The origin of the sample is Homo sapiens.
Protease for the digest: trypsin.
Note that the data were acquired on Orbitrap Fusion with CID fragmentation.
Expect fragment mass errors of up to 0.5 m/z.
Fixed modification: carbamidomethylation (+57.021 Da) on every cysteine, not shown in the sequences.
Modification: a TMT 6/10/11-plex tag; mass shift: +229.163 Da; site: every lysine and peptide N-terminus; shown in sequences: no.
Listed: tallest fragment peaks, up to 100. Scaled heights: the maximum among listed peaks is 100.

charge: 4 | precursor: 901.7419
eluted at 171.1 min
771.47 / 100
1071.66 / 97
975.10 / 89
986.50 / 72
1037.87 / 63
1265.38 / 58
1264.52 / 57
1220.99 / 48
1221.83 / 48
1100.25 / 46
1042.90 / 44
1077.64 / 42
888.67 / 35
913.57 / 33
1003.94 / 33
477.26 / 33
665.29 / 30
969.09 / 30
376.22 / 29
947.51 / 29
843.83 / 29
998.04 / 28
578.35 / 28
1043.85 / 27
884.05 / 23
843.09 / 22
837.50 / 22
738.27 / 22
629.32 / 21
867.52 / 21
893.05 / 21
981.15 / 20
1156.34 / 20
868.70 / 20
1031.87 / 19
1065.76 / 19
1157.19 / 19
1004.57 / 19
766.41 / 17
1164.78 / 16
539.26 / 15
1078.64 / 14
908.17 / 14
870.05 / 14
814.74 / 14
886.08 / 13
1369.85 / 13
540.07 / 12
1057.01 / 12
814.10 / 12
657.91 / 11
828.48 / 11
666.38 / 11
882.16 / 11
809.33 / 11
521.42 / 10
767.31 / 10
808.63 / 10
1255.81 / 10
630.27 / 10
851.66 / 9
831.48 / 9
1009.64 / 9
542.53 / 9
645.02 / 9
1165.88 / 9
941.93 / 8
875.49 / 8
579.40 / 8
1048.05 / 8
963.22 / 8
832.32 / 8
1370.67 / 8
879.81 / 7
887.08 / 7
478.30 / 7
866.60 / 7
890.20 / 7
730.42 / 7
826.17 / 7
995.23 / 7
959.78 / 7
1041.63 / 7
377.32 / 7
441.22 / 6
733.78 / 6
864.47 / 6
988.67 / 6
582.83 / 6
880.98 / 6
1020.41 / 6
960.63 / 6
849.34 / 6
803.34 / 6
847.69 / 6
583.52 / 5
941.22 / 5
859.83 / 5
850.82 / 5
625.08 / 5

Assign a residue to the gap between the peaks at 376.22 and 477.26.
A gap of 101.04 fits threonine (T), residue mass 101.05.

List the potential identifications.
  GSAVYAIFLHWPENGVLNLESPITTSTTK (prob. 0.99)

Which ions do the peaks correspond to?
[(376.22, "y1"), (377.32, "y1 M+1"), (477.26, "y2"), (478.30, "y2 M+1"), (539.26, "y8++"), (578.35, "y3"), (579.40, "y3 M+1"), (582.83, "y9++"), (645.02, "b10++"), (665.29, "y4"), (666.38, "y4 M+1"), (766.41, "y5"), (767.31, "y5 M+1"), (867.52, "y6"), (908.17, "b14++"), (986.50, "b16++"), (1042.90, "b17++"), (1065.76, "y18++"), (1077.64, "y8"), (1078.64, "y8 M+1"), (1156.34, "b19++"), (1220.99, "b20++"), (1264.52, "b21++")]

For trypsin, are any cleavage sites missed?
Zero missed sites.

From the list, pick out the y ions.
y1, y2, y3, y4, y5, y6, y8, y9 and y18.

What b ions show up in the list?
b10, b14, b16, b17, b19, b20 and b21.